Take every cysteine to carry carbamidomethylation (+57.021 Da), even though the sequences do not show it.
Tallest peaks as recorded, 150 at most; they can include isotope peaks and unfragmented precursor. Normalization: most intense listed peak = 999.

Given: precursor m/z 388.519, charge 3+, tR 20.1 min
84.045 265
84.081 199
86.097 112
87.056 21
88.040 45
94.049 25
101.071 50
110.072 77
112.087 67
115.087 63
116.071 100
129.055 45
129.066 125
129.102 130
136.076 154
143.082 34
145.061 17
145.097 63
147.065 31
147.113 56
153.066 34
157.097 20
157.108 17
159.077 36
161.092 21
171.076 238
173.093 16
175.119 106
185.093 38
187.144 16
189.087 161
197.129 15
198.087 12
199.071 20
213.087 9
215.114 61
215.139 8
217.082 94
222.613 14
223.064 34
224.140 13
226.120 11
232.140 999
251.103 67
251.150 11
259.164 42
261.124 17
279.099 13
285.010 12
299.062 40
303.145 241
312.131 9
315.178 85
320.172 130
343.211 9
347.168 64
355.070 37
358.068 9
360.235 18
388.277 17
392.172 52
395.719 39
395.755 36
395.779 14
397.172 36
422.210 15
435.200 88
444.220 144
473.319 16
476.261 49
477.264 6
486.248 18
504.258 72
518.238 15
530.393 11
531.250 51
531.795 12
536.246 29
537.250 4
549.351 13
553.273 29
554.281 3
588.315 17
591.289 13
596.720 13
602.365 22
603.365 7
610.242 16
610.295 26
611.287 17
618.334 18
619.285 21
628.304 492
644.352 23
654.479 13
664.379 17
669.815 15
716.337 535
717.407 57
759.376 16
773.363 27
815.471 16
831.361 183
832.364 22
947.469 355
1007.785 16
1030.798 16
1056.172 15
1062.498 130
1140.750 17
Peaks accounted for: 175.119 y1 +R | 232.140 y2 +G | 347.168 y3 +D | 444.220 y4 +P | 222.613 y4^2+ | 531.250 y5 +S | 628.304 y6 +P | 947.469 y8 +YR | 1062.498 y9 +D | 217.082 b2 +TD | 536.246 b4 +YR | 157.108 y1-18 | 215.114 y2-17 | 610.295 y6-18 | 199.071 b2-18 | 518.238 b4-18 | 189.087 a2 | 157.097 int. PS-28 | 185.093 int. PS | 213.087 int. PD | 251.103 int. DY-28 | 279.099 int. DY | 320.172 int. YR | 397.172 int. PSPD | 435.200 int. DYR | 504.258 int. YRPS | 88.040 imm(D) | 112.087 imm(R-17) | 136.076 imm(Y) | 537.250 b4 isotope
Sequence: TDYRPSPDGR (almost certain, 99%)
Modified residues: none | Formula: C48H74N16O18 | Matched intensity: 48% | Cleavages seen: 8 of 9 | Species: Schistosoma mansoni | Measured neutral mass: 1162.535 Da

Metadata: The sample was taken from Schistosoma mansoni. Sample details: material: esophageal fragment; time: adult, 45 days after mouse infection. Digestion was done with trypsin.